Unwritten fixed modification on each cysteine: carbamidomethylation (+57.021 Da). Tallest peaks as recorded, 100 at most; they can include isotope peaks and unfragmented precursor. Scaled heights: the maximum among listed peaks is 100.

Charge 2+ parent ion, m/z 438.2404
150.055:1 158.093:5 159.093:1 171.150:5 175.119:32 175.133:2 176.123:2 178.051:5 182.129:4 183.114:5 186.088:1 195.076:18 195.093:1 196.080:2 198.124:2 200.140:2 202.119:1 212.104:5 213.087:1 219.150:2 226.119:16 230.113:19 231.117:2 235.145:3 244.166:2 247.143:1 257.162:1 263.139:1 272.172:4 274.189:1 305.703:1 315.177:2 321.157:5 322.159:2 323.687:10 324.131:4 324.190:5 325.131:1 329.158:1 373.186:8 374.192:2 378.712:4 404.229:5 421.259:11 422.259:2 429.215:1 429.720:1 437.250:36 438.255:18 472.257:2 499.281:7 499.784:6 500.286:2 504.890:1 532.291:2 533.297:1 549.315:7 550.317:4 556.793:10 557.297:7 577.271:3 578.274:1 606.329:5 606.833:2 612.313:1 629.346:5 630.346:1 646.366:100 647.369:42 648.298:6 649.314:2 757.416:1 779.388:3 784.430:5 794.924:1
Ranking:
- TQPQFVR	0.99
Formula: C39H62N12O11; Error: +0.2 ppm; Share of listed intensity explained: 60%; Backbone bonds with an ion: 5 of 6; From protein: Inosine-5'-monophosphate dehydrogenase (guaB, Q9HXM5); Location: 457-463; Order taken from the database: T1-Q2
Annotated peaks: 158.093 [y1-NH3], 175.119 [y1], 176.123 [y1 M+1], 198.124 [int QP-CO], 202.119 [a2], 212.104 [b2-H2O], 213.087 [b2-NH3], 219.150 [int FV-CO], 226.119 [int QP], 230.113 [b2], 231.117 [b2 M+1], 247.143 [int FV], 257.162 [y2-NH3], 274.189 [y2], 315.177 [y5-NH3++], 323.687 [y5++], 324.190 [y5++ M+1], 373.186 [int PQF], 374.192 [int PQF M+1], 404.229 [y3-NH3], 421.259 [y3], 422.259 [y3 M+1], 472.257 [int PQFV], 532.291 [y4-NH3], 533.297 [y4-NH3 M+1], 549.315 [y4], 550.317 [y4 M+1], 629.346 [y5-NH3], 630.346 [y5-NH3 M+1], 646.366 [y5], 647.369 [y5 M+1]

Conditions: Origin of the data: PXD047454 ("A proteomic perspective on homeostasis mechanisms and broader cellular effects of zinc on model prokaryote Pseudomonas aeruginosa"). Biological source: Pseudomonas aeruginosa PAO1. The sample: material: cells; medium: M9 minimal medium; time: 16 h (mid-log phase). Digest: trypsin. Spectra were acquired on Q Exactive.